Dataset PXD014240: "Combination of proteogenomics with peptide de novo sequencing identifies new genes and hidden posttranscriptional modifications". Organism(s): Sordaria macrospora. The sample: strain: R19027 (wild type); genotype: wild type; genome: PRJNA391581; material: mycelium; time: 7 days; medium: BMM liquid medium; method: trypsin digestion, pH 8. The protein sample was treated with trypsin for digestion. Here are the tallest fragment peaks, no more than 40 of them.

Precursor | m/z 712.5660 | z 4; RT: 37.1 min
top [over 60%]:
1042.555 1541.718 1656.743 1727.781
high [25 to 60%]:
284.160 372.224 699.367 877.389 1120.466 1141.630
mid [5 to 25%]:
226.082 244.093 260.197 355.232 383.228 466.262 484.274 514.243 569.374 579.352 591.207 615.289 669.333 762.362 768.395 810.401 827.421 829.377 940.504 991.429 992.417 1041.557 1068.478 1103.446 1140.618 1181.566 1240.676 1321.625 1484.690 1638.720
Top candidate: KGPC[Carbamidomethyl]ATFDNEADGYC[Carbamidomethyl]RGDGC[Carbamidomethyl]ASVVIK [fairly confident]
Modifications: carbamidomethylation on C4, carbamidomethylation on C15 and carbamidomethylation on C20; Elemental formula: C117H183N35O42S3; Calculated mass: 2846.2422 Da; Backbone bonds with an ion: 11 of 25
What each peak is: 1656.743 -> y15, 1541.718 -> y14, 1727.781 -> y16, 877.389 -> b8, 1120.466 -> b10, 991.429 -> b9, 615.289 -> b6, 762.362 -> b7, 260.197 -> y2, 1321.625 -> y12, 1484.690 -> y13, 244.093 -> int(NE), 514.243 -> b5, 1103.446 -> b10-NH3, 226.082 -> int(NE-H2O), 1638.720 -> y15-H2O
Further peaks fit a co-eluting peptide: SPVVTIQPTEPGAK/2 at m/z 712.39, with 284.160 -> b3, 372.224 -> y4, 383.228 -> b4, 484.274 -> b5, 699.367 -> y7, 827.421 -> y8, 940.504 -> y9, 1041.557 -> y10, 1140.618 -> y11